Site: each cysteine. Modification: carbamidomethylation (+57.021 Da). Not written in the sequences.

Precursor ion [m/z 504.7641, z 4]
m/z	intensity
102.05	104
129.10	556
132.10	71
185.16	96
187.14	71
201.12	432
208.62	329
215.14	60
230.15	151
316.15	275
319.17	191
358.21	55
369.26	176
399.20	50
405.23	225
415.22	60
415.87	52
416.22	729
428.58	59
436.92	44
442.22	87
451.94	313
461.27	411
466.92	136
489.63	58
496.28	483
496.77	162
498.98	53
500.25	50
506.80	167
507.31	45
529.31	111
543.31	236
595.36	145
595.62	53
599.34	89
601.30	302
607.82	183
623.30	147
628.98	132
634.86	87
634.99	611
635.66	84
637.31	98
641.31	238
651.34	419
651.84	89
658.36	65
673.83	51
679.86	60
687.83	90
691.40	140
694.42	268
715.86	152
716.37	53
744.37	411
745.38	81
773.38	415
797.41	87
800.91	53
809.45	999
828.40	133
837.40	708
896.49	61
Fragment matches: {"y3+": 319.17, "y4+": 416.22, "y4++": 208.62, "y5+": 529.31, "y6+": 658.36, "y10++": 543.31, "y11++": 607.82, "y12++": 651.34, "y13++": 715.86, "y14++": 773.38, "y15++": 837.40, "y16+++": 601.30, "y17+++": 634.99, "b2+": 215.14, "b11++": 623.30, "b11+++": 415.87, "b12++": 679.86, "b13++": 744.37, "b14++": 800.91, "y4-NH3+": 399.20, "y15-H2O++": 828.40, "a2+": 187.14, "internal-TK": 230.15, "internal-TKQ": 358.21, "imm E": 102.05}
Ranking:
- ITKQDESEGRTIELPSGR (confidence 0.99)
Chemical formula: C83H142N26O32
Monoisotopic mass: 2015.0283 Da
Error: -0.5 ppm
Bond coverage: 13 of 17
Protein match: Zinc finger protein 185 (ZNF185, O15231)
Location: 42-59
Order taken from the database: G9-T11, S16-R18

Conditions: Sample: Homo sapiens. The fragmentation method was HCD.